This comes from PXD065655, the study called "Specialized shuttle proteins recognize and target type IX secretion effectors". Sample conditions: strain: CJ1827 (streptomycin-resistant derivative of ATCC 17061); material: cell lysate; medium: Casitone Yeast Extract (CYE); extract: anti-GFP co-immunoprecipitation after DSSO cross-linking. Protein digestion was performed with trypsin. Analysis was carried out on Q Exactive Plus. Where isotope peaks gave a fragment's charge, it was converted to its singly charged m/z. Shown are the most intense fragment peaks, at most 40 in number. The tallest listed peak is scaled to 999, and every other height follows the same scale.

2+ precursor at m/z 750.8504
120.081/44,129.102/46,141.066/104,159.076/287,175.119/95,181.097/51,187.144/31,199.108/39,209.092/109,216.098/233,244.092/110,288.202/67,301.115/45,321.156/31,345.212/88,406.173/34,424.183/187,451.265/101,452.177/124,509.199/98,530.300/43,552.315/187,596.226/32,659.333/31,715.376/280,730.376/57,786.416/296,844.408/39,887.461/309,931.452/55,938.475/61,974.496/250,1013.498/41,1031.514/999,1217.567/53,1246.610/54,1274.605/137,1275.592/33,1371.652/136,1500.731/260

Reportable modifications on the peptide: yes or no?
Yes. Present: carbamidomethylation on E4.

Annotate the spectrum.
175.119 y1; 199.108 a2; 209.092 b2-H2O; 216.098 internal GE[Carbamidomethyl]-CO; 244.092 internal GE[Carbamidomethyl]; 288.202 y2; 301.115 internal GE[Carbamidomethyl]G; 451.265 y3; 452.177 b4-H2O; 509.199 b5-H2O; 552.315 y4; 596.226 b6-H2O; 715.376 y5; 786.416 y6; 887.461 y7; 974.496 y8; 1013.498 y9-H2O; 1031.514 y9; 1217.567 y10; 1274.605 y11; 1371.652 y12

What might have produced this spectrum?
- EPGE[Carbamidomethyl]GSTAYTYIR, probability 0.90

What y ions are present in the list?
y1, y2, y3, y4, y5, y6, y7, y8, y9, y10, y11 and y12.

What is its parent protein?
Uncharacterized protein (SAMN05444388_102622, A0A1M5JNG4), residues 98 to 110 (other genes whose proteins hold it: 1).